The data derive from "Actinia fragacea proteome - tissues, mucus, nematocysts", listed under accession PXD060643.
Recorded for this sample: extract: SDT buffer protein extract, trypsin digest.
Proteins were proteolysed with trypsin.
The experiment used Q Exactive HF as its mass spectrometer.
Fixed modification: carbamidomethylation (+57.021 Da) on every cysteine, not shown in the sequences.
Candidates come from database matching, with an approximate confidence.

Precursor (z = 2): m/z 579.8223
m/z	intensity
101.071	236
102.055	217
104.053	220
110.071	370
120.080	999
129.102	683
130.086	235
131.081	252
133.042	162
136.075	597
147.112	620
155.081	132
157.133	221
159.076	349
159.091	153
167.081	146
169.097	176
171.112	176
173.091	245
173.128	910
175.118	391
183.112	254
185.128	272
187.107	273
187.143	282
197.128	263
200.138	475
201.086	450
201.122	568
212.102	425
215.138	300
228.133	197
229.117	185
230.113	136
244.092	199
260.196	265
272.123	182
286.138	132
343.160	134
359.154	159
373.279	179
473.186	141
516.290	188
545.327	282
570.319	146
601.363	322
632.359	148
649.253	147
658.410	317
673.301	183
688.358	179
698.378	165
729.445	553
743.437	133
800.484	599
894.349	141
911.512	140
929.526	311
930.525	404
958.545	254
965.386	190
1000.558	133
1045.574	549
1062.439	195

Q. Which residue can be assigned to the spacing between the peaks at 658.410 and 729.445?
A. Observed difference: 71.035. Matching residue: alanine (A). Residue mass: 71.037.

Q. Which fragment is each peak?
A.
147.11,y1
260.20,y2
545.33,y5
658.41,y6
729.45,y7
800.48,y8
929.53,y9
1000.56,y10
159.08,b2
230.11,b3
359.15,b4
129.10,y1-H2O
130.09,y1-NH3
911.51,y9-H2O
212.10,b3-H2O
131.08,a2
272.12,internal AEA
286.14,internal ADV
343.16,internal AEAA
102.06,Imm-E

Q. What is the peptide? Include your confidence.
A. ASAEAALADVLK (confidence 0.99)

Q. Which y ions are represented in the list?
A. y1, y2, y5, y6, y7, y8, y9 and y10.